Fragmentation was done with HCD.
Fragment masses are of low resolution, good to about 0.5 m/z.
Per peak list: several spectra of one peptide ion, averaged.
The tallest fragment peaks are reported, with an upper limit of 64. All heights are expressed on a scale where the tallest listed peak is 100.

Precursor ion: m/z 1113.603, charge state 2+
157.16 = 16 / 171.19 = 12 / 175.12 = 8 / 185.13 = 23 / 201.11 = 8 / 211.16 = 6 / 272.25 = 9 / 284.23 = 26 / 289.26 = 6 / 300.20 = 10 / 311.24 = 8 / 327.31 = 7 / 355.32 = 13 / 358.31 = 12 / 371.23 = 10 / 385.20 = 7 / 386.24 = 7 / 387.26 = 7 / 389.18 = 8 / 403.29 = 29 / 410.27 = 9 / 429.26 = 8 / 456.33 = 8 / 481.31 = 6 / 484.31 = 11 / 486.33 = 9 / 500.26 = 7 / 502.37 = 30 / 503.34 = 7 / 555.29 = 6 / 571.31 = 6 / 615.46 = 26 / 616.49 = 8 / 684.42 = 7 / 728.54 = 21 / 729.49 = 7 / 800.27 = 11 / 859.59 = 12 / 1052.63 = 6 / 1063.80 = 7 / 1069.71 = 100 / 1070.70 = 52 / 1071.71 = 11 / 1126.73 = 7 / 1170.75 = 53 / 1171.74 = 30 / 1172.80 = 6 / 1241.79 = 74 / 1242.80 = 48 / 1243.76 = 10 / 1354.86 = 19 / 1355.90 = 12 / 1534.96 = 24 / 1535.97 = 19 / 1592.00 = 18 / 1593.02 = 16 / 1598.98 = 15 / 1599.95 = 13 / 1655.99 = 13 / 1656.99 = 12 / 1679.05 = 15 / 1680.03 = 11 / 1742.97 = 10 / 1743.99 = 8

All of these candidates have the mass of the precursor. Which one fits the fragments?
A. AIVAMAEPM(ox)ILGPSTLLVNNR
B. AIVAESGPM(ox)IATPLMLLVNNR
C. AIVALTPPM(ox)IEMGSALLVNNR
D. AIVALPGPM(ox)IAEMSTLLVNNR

B; AIVAESGPM(ox)IATPLMLLVNNR. Compare the matched b and y ions: 11 for A, 20 for B, 9 for C and 9 for D.

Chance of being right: 0.99
Peak annotations: y1-H2O or a2 = 157.16, y1 = 175.12, b2 = 185.13, y2-NH3 = 272.25, b3 = 284.23, y2 = 289.26, a4 = 327.31, b4 = 355.32, y3-H2O = 385.20, y3-NH3 = 386.24, y3 = 403.29, a5 = 456.33, b5 = 484.31, y4 = 502.37, y4 M+1 = 503.34, b6 = 571.31, y5 = 615.46, y5 M+1 = 616.49, y6 = 728.54, y6 M+1 = 729.49, y14(2+) = 800.27, y7 = 859.59, y9-NH3 = 1052.63, y9 = 1069.71, y9 M+1 = 1070.70, y10 = 1170.75, y10 M+1 = 1171.74, y11 = 1241.79, y11 M+1 = 1242.80, y12 = 1354.86, y12 M+1 = 1355.90, y14 = 1598.98, y14 M+1 = 1599.95, y15 = 1655.99, y15 M+1 = 1656.99, y16 = 1742.97, y16 M+1 = 1743.99